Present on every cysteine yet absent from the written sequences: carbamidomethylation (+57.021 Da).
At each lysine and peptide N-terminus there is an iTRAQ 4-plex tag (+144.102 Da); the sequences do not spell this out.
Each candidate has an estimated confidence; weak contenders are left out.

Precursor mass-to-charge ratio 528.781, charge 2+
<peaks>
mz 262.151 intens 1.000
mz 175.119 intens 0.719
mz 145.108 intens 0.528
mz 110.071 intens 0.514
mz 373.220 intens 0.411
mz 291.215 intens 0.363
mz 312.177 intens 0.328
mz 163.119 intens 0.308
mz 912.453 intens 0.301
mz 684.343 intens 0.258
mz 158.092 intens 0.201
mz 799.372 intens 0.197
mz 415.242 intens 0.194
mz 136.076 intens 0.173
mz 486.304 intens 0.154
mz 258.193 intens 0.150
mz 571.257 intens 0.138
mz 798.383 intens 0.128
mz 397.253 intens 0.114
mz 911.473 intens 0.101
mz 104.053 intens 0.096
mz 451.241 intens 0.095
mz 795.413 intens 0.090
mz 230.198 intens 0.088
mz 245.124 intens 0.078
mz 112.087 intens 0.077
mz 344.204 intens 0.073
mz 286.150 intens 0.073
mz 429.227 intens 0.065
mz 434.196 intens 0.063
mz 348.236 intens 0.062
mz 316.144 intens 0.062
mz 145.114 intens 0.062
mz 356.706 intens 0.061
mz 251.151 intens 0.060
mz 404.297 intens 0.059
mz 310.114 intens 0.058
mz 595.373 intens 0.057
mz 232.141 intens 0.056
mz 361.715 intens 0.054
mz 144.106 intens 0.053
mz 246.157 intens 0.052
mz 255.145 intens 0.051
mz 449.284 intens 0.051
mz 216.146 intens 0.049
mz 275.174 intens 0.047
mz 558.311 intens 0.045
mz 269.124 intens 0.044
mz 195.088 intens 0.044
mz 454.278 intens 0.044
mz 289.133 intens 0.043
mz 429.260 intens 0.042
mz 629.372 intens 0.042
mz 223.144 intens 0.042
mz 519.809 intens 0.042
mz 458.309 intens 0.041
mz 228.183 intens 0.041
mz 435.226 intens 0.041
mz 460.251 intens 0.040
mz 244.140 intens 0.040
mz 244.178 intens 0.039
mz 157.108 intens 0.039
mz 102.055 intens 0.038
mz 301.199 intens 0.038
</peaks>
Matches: {"LDLHGDSR": "near certain"}
PTMs: only the fixed ones
Formula: C41[13C]3H73N14[15N]O15
Monoisotopic mass: 1055.5482 Da
Cleavages seen: 6 of 7
Protein match: Carboxylesterase 1E (Ces1e, Q64176)
Neutral mass: 1055.547 Da
Residues whose order the peaks leave open: G5-D6
Annotated peaks: [(110.071, "H immonium"), (112.087, "R-NH3 immonium"), (145.108, "whole tag"), (157.108, "y1-H2O"), (158.092, "y1-NH3"), (175.119, "y1"), (195.088, "HG internal"), (230.198, "a1"), (244.140, "y2-H2O"), (245.124, "y2-NH3"), (251.151, "LH internal"), (258.193, "b1"), (262.151, "y2"), (310.114, "HGD internal"), (373.220, "b2"), (434.196, "y4"), (458.309, "a3"), (486.304, "b3"), (571.257, "y5"), (684.343, "y6"), (795.413, "b6"), (799.372, "y7")]

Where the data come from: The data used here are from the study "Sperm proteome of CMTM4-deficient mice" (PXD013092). Species sampled: Mus musculus. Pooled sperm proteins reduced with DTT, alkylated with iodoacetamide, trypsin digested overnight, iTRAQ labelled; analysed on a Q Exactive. Recorded for this sample: material: sperm; itraq mix: Cmtm4 knockout and wild type. Protease for the digest: trypsin. Note that the instrument was Q Exactive.